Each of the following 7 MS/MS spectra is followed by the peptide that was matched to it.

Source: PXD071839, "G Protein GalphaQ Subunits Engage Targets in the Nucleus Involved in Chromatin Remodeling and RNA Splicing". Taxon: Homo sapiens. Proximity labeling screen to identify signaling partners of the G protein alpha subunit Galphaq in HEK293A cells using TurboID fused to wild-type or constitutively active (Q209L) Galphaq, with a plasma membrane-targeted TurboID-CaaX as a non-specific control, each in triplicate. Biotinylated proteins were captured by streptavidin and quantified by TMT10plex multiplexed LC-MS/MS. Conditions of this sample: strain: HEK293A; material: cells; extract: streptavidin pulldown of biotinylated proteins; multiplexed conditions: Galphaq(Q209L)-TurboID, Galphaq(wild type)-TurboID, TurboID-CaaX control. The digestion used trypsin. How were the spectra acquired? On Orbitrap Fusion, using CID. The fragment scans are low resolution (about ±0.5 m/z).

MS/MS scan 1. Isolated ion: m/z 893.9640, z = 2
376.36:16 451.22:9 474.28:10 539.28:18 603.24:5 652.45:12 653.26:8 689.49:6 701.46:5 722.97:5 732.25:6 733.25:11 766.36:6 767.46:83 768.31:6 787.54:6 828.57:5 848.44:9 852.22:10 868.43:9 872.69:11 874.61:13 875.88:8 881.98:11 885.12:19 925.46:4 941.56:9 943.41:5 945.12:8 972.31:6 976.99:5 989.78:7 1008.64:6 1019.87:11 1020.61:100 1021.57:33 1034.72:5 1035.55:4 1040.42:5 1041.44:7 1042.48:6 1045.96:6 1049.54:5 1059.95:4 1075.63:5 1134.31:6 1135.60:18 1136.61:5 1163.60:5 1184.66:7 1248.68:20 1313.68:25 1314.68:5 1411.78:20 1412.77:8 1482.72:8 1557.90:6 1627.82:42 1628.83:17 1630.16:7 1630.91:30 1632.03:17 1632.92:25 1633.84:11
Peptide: (tmtpro)-AYLDGTC(cam)VEWLR
Confidence: confident, 99%
Other candidates: none found
Share of listed intensity explained: 51%
Protein's organism: Homo sapiens
Residues whose order the peaks leave open: G5-T6, C7-V8, W10-R12
Fragment matches:
376.36 16 b1
451.22 9 ?
474.28 10 y3
539.28 18 b2
603.24 5 y4
652.45 12 b3
653.26 8 ?
689.49 6 ?
701.46 5 ?
722.97 5 ?
732.25 6 ?
733.25 11 ?
766.36 6 ?
767.46 83 b4
768.31 6 b4+i
787.54 6 ?
828.57 5 ?
848.44 9 ?
852.22 10 ?
868.43 9 ?
872.69 11 ?
874.61 13 ?
875.88 8 ?
881.98 11 ?
885.12 19 precursor-H2O(2+)
925.46 4 b6
941.56 9 ?
943.41 5 ?
945.12 8 ?
972.31 6 ?
976.99 5 ?
989.78 7 ?
1008.64 6 ?
1019.87 11 ?
1020.61 100 y8
1021.57 33 y8+i
1034.72 5 ?
1035.55 4 ?
1040.42 5 ?
1041.44 7 ?
1042.48 6 ?
1045.96 6 ?
1049.54 5 ?
1059.95 4 ?
1075.63 5 ?
1134.31 6 ?
1135.60 18 y9
1136.61 5 y9+i
1163.60 5 ?
1184.66 7 b8
1248.68 20 y10
1313.68 25 b9
1314.68 5 b9+i
1411.78 20 y11
1412.77 8 y11+i
1482.72 8 b10-NH3
1557.90 6 ?
1627.82 42 ?
1628.83 17 ?
1630.16 7 ?
1630.91 30 ?
1632.03 17 ?
1632.92 25 ?
1633.84 11 ?

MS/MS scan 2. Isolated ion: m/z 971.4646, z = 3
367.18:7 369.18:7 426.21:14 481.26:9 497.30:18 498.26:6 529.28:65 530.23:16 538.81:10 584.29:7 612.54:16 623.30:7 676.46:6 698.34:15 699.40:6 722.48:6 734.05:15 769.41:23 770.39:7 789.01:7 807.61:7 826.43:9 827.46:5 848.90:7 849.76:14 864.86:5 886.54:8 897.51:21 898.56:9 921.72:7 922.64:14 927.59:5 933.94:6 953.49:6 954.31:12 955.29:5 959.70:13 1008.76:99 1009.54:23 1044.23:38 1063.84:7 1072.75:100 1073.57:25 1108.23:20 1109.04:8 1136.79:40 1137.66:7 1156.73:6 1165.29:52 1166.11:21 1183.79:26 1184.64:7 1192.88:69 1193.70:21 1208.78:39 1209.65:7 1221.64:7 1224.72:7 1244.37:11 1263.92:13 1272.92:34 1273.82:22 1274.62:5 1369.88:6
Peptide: (ac)-AAALGASGGAGAGDDDFDQFDK(tmtpro)PGAER
Confidence: confident, 99%
Other candidates: none found
Share of listed intensity explained: 75%
Protein's organism: Homo sapiens
Residues whose order the peaks leave open: A1-L4, G13-D14, P23-E26
Fragment matches:
367.18 7 ?
369.18 7 b4
426.21 14 b5
481.26 9 y6(2+)
497.30 18 b6
498.26 6 b6+i
529.28 65 y5
530.23 16 y5+i
538.81 10 y7(2+)
584.29 7 b7
612.54 16 y8(2+)
623.30 7 b8-H2O
676.46 6 y9(2+)
698.34 15 b9
699.40 6 b9+i
722.48 6 ?
734.05 15 y10(2+)
769.41 23 b10
770.39 7 b10+i
789.01 7 ?
807.61 7 y11(2+)
826.43 9 b11
827.46 5 b11+i
848.90 7 ?
849.76 14 ?
864.86 5 y12(2+)
886.54 8 ?
897.51 21 b12
898.56 9 b12+i
921.72 7 ?
922.64 14 y13(2+)
927.59 5 ?
933.94 6 ?
953.49 6 ?
954.31 12 ?
955.29 5 ?
959.70 13 ?
1008.76 99 y15(2+)
1009.54 23 ?
1044.23 38 y16(2+)
1063.84 7 ?
1072.75 100 y17(2+)
1073.57 25 ?
1108.23 20 y18(2+)
1109.04 8 ?
1136.79 40 y19(2+)
1137.66 7 ?
1156.73 6 ?
1165.29 52 y20(2+)
1166.11 21 ?
1183.79 26 b22-H2O(2+)
1184.64 7 ?
1192.88 69 b22(2+)
1193.70 21 ?
1208.78 39 y21(2+)
1209.65 7 ?
1221.64 7 ?
1224.72 7 ?
1244.37 11 y22(2+)
1263.92 13 ?
1272.92 34 y23(2+)
1273.82 22 ?
1274.62 5 ?
1369.88 6 b26(2+)

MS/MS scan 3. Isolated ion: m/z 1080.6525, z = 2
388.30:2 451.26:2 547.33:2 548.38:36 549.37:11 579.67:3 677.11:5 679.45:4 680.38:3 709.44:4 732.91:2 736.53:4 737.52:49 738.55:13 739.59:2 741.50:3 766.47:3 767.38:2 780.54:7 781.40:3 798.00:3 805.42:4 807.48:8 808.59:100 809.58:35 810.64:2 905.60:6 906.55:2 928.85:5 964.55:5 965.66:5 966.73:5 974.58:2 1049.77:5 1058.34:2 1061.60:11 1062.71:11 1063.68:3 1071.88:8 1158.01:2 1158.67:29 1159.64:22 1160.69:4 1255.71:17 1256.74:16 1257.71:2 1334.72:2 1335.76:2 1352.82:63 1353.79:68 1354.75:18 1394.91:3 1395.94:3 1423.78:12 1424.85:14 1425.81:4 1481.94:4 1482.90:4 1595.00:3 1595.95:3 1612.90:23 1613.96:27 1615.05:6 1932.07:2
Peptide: (tmtpro)-K(tmtpro)APPPPPTSMPK(tmtpro)
Confidence: confident, 99%
Other candidates: none found
Share of listed intensity explained: 72%
Protein's organism: Homo sapiens
Residues whose order the peaks leave open: P7-T8
Fragment matches:
388.30 2 ?
451.26 2 y1
547.33 2 ?
548.38 36 y2
549.37 11 y2+i
579.67 3 ?
677.11 5 y10(2+)
679.45 4 y3
680.38 3 ?
709.44 4 a1
732.91 2 ?
736.53 4 ?
737.52 49 b1
738.55 13 b1+i
739.59 2 ?
741.50 3 b9(2+)
766.47 3 y4
767.38 2 y4+i
780.54 7 a2
781.40 3 ?
798.00 3 ?
805.42 4 ?
807.48 8 ?
808.59 100 b2
809.58 35 b2+i
810.64 2 ?
905.60 6 b3
906.55 2 b3+i
928.85 5 ?
964.55 5 y6
965.66 5 ?
966.73 5 ?
974.58 2 a4
1049.77 5 ?
1058.34 2 ?
1061.60 11 y7
1062.71 11 ?
1063.68 3 ?
1071.88 8 precursor-H2O(2+)
1158.01 2 ?
1158.67 29 y8
1159.64 22 y8+i
1160.69 4 ?
1255.71 17 y9
1256.74 16 y9+i
1257.71 2 ?
1334.72 2 y10-H2O
1335.76 2 ?
1352.82 63 y10
1353.79 68 ?
1354.75 18 ?
1394.91 3 b8
1395.94 3 b8+i
1423.78 12 y11
1424.85 14 ?
1425.81 4 ?
1481.94 4 b9
1482.90 4 b9+i
1595.00 3 b10-H2O
1595.95 3 ?
1612.90 23 b10
1613.96 27 b10+i
1615.05 6 ?
1932.07 2 ?

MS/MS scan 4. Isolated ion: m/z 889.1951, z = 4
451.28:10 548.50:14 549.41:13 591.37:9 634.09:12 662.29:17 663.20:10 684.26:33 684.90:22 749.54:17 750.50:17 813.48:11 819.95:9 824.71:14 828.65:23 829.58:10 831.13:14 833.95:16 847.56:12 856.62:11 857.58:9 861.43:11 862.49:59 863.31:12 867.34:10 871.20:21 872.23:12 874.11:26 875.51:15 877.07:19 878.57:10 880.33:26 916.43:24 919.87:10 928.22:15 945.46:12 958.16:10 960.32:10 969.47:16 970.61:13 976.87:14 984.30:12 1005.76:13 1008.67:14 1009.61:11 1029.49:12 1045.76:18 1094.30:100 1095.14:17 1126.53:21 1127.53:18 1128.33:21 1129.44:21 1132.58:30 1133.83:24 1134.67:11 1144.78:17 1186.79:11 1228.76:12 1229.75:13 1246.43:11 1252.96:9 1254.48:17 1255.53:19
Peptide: (tmtpro)-DAGEYEC(cam)HTPSTDK(tmtpro)QYFGSYSAK(tmtpro)
Confidence: probable, 90%
Other candidates: none found
Share of listed intensity explained: 29%
Protein's organism: Homo sapiens
Residues whose order the peaks leave open: D1-E6, P10-F17, G18-A22
Fragment matches:
451.28 10 y1
548.50 14 ?
549.41 13 ?
591.37 9 y3-H2O
634.09 12 ?
662.29 17 ?
663.20 10 ?
684.26 33 b9(2+)
684.90 22 ?
749.54 17 ?
750.50 17 ?
813.48 11 ?
819.95 9 ?
824.71 14 ?
828.65 23 ?
829.58 10 ?
831.13 14 ?
833.95 16 ?
847.56 12 ?
856.62 11 ?
857.58 9 ?
861.43 11 ?
862.49 59 y17(3+)
863.31 12 ?
867.34 10 ?
871.20 21 ?
872.23 12 ?
874.11 26 ?
875.51 15 ?
877.07 19 ?
878.57 10 ?
880.33 26 ?
916.43 24 y6
919.87 10 ?
928.22 15 ?
945.46 12 ?
958.16 10 ?
960.32 10 ?
969.47 16 b6
970.61 13 b6+i
976.87 14 ?
984.30 12 ?
1005.76 13 ?
1008.67 14 ?
1009.61 11 ?
1029.49 12 ?
1045.76 18 y13(2+) or y22(3+)
1094.30 100 y14(2+)
1095.14 17 ?
1126.53 21 ?
1127.53 18 ?
1128.33 21 ?
1129.44 21 b7
1132.58 30 ?
1133.83 24 ?
1134.67 11 ?
1144.78 17 y15(2+)
1186.79 11 ?
1228.76 12 ?
1229.75 13 ?
1246.43 11 ?
1252.96 9 ?
1254.48 17 ?
1255.53 19 ?

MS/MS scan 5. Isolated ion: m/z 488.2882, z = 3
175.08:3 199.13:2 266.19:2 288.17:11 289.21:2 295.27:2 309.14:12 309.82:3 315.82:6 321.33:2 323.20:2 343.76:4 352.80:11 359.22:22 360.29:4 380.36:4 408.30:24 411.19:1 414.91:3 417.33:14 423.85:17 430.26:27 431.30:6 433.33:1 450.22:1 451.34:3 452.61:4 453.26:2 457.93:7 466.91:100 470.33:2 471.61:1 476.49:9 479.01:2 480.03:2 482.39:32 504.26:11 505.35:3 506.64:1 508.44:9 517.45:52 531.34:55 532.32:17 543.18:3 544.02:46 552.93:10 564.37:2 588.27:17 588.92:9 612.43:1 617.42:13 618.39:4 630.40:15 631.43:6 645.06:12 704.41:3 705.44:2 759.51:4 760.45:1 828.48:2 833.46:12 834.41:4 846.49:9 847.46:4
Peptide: (tmtpro)-QALSEVTAALR
Confidence: confident, 99%
Other candidates: none found
Share of listed intensity explained: 87%
Protein's organism: Homo sapiens
Residues whose order the peaks leave open: Q1-A2
Fragment matches:
175.08 3 y1
199.13 2 ?
266.19 2 ?
288.17 11 y2
289.21 2 ?
295.27 2 ?
309.14 12 ?
309.82 3 ?
315.82 6 y6(2+)
321.33 2 ?
323.20 2 ?
343.76 4 ?
352.80 11 b4(2+)
359.22 22 y3
360.29 4 y3+i
380.36 4 y7(2+)
408.30 24 b5-H2O(2+)
411.19 1 ?
414.91 3 ?
417.33 14 b5(2+)
423.85 17 y8(2+)
430.26 27 y4
431.30 6 y4+i
433.33 1 ?
450.22 1 ?
451.34 3 ?
452.61 4 ?
453.26 2 ?
457.93 7 ?
466.91 100 b6(2+)
470.33 2 ?
471.61 1 ?
476.49 9 ?
479.01 2 ?
480.03 2 ?
482.39 32 precursor-H2O(3+)
504.26 11 b2
505.35 3 b2+i
506.64 1 ?
508.44 9 b7-H2O(2+)
517.45 52 b7(2+)
531.34 55 y5
532.32 17 y5+i
543.18 3 ?
544.02 46 b8-H2O(2+)
552.93 10 b8(2+)
564.37 2 ?
588.27 17 b9(2+)
588.92 9 ?
612.43 1 ?
617.42 13 b3
618.39 4 b3+i
630.40 15 y6
631.43 6 y6+i
645.06 12 b10(2+)
704.41 3 b4
705.44 2 b4+i
759.51 4 y7
760.45 1 y7+i
828.48 2 ?
833.46 12 b5
834.41 4 b5+i
846.49 9 y8
847.46 4 y8+i

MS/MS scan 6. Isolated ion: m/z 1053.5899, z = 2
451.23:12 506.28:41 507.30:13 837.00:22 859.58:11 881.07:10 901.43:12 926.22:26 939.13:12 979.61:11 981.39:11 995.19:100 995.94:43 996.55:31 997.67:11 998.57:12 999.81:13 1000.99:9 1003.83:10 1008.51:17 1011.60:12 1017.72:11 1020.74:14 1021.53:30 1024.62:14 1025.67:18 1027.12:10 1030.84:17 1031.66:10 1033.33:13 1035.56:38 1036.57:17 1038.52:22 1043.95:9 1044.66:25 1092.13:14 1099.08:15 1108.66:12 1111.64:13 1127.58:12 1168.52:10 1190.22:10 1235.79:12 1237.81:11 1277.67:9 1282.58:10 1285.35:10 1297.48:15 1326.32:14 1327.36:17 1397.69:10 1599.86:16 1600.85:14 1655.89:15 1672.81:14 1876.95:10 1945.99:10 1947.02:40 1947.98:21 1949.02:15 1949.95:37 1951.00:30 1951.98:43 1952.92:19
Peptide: (tmtpro)-ELK(tmtpro)EEC(cam)EEK(tmtpro)
Confidence: probable, 90%
Other candidates: none found
Share of listed intensity explained: 14%
Protein's organism: Homo sapiens
Residues whose order the peaks leave open: L2-K3
Fragment matches:
451.23 12 y1
506.28 41 ?
507.30 13 ?
837.00 22 y8(2+)
859.58 11 ?
881.07 10 ?
901.43 12 ?
926.22 26 ?
939.13 12 ?
979.61 11 b3
981.39 11 y5-NH3
995.19 100 ?
995.94 43 ?
996.55 31 ?
997.67 11 ?
998.57 12 y5
999.81 13 ?
1000.99 9 ?
1003.83 10 ?
1008.51 17 ?
1011.60 12 ?
1017.72 11 ?
1020.74 14 ?
1021.53 30 ?
1024.62 14 ?
1025.67 18 ?
1027.12 10 ?
1030.84 17 ?
1031.66 10 ?
1033.33 13 ?
1035.56 38 ?
1036.57 17 ?
1038.52 22 ?
1043.95 9 ?
1044.66 25 precursor-H2O(2+)
1092.13 14 ?
1099.08 15 ?
1108.66 12 b4
1111.64 13 ?
1127.58 12 y6
1168.52 10 ?
1190.22 10 ?
1235.79 12 ?
1237.81 11 b5
1277.67 9 ?
1282.58 10 ?
1285.35 10 ?
1297.48 15 ?
1326.32 14 ?
1327.36 17 ?
1397.69 10 b6
1599.86 16 ?
1600.85 14 ?
1655.89 15 b8
1672.81 14 y8
1876.95 10 ?
1945.99 10 ?
1947.02 40 ?
1947.98 21 ?
1949.02 15 ?
1949.95 37 ?
1951.00 30 ?
1951.98 43 ?
1952.92 19 ?

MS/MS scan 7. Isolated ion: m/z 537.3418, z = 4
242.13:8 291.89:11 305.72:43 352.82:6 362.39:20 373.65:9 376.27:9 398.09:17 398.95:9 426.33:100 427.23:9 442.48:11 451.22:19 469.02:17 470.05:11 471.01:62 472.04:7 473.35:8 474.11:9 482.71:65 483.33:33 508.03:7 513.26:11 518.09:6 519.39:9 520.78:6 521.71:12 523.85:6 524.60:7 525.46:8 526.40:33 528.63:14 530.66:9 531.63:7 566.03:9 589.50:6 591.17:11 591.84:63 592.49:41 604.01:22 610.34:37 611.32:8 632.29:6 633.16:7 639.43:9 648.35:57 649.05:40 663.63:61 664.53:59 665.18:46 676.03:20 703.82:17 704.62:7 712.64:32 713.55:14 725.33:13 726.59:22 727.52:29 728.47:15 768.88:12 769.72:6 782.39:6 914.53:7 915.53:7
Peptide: (tmtpro)-APHLQLIEGK(tmtpro)K(tmtpro)
Confidence: confident, 99%
Other candidates: none found
Share of listed intensity explained: 45%
Protein's organism: Homo sapiens
Residues whose order the peaks leave open: I7-E8
Fragment matches:
242.13 8 ?
291.89 11 ?
305.72 43 b3(2+)
352.82 6 ?
362.39 20 b4(2+)
373.65 9 ?
376.27 9 b1
398.09 17 ?
398.95 9 ?
426.33 100 b5(2+)
427.23 9 ?
442.48 11 y2(2+)
451.22 19 y1
469.02 17 ?
470.05 11 ?
471.01 62 y3(2+)
472.04 7 ?
473.35 8 b2
474.11 9 ?
482.71 65 b6(2+)
483.33 33 ?
508.03 7 ?
513.26 11 y8(3+)
518.09 6 ?
519.39 9 ?
520.78 6 ?
521.71 12 ?
523.85 6 ?
524.60 7 ?
525.46 8 ?
526.40 33 ?
528.63 14 ?
530.66 9 ?
531.63 7 ?
566.03 9 ?
589.50 6 ?
591.17 11 ?
591.84 63 y5(2+)
592.49 41 ?
604.01 22 b8(2+)
610.34 37 b3
611.32 8 b3+i
632.29 6 b9(2+)
633.16 7 ?
639.43 9 ?
648.35 57 y6(2+)
649.05 40 ?
663.63 61 ?
664.53 59 ?
665.18 46 ?
676.03 20 ?
703.82 17 ?
704.62 7 ?
712.64 32 y7(2+)
713.55 14 ?
725.33 13 ?
726.59 22 ?
727.52 29 ?
728.47 15 ?
768.88 12 y8(2+)
769.72 6 ?
782.39 6 ?
914.53 7 ?
915.53 7 ?